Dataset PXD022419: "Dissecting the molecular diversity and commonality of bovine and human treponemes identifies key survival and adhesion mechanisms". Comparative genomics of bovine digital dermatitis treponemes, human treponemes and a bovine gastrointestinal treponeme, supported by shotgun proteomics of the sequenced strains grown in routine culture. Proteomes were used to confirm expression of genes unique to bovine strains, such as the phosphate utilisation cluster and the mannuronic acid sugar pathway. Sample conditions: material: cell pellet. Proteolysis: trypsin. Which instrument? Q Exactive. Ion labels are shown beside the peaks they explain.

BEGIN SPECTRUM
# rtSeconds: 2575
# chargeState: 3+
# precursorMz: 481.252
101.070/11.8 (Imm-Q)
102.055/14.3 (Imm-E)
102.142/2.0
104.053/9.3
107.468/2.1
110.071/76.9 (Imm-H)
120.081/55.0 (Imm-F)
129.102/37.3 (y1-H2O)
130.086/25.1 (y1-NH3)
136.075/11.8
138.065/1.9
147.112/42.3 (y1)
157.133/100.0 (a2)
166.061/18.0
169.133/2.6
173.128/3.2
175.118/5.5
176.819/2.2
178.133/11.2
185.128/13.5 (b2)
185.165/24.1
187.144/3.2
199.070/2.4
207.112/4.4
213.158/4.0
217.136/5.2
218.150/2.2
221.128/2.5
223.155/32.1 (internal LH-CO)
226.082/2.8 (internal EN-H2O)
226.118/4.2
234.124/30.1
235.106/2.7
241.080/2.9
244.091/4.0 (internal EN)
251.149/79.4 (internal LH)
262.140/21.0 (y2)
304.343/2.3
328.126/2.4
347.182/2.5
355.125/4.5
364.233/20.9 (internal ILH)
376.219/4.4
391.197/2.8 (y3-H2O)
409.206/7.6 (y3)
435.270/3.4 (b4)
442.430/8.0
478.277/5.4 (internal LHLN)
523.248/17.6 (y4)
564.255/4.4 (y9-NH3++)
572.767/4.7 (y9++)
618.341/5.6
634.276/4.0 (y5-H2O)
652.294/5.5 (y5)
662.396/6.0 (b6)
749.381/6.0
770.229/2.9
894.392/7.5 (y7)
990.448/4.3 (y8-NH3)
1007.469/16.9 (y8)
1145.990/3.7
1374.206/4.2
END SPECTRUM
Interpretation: AILHLNQENFDK
Probability: 99%
Explained intensity: 75%; Protein match: Thioredoxin (HMPREF9195_01176, A0AA87NT29); Residues the ladder does not order: A1-I2